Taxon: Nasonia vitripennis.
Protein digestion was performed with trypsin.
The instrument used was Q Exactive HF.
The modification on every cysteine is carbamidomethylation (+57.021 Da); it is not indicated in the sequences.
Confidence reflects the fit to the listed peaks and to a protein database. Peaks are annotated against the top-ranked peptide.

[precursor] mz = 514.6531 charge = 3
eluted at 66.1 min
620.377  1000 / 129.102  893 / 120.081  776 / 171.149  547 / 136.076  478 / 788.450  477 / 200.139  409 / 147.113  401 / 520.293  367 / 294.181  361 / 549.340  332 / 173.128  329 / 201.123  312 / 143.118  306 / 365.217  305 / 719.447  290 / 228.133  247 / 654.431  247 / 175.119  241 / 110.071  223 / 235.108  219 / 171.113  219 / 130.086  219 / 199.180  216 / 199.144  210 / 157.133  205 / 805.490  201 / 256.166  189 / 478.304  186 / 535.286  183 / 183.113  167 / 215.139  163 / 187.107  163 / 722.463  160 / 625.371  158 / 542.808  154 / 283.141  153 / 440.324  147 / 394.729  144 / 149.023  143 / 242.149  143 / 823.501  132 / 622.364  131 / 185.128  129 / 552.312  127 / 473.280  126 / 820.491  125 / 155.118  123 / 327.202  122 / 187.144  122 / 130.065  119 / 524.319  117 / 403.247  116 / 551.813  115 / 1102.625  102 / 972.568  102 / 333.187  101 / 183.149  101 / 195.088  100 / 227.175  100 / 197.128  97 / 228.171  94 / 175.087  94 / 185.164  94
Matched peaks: 120.081 = F immonium; 129.102 = y1-H2O; 130.086 = y1-NH3; 143.118 = int. VA-CO; 147.113 = y1; 155.118 = b3-H2O^2; 157.133 = int. AI-CO; 171.113 = int. VA; 171.149 = a2; 173.128 = int. TV-CO; 183.113 = y3^2; 185.128 = int. AI; 199.144 = b2; 201.123 = int. TV; 228.171 = int. VK; 242.149 = int. VAA; 256.166 = int. AAI; 283.141 = int. PGGA; 294.181 = y2; 327.202 = int. AAIA; 365.217 = y3; 403.247 = b9-H2O^2; 440.324 = b4; 478.304 = y4; 524.319 = b12-NH3^2; 542.808 = y12-H2O^2; 549.340 = y5; 551.813 = y12^2; 552.312 = y12^2 isotope; 620.377 = y6; 719.447 = y7; 722.463 = b8; 805.490 = b9-H2O; 820.491 = y8; 823.501 = b9; 1102.625 = y12
Likeliest peptide: VVKLPGGATVAAIAFK
Reliability: 99%
Modifications: none
Theoretical neutral mass: 1540.9341 Da
Bond coverage: 10 of 15
Protein match: Uncharacterized protein (A0A7M7QMN3)
Species: Nasonia vitripennis
Order not fixed by the main ion series: K3-L4, P5-A8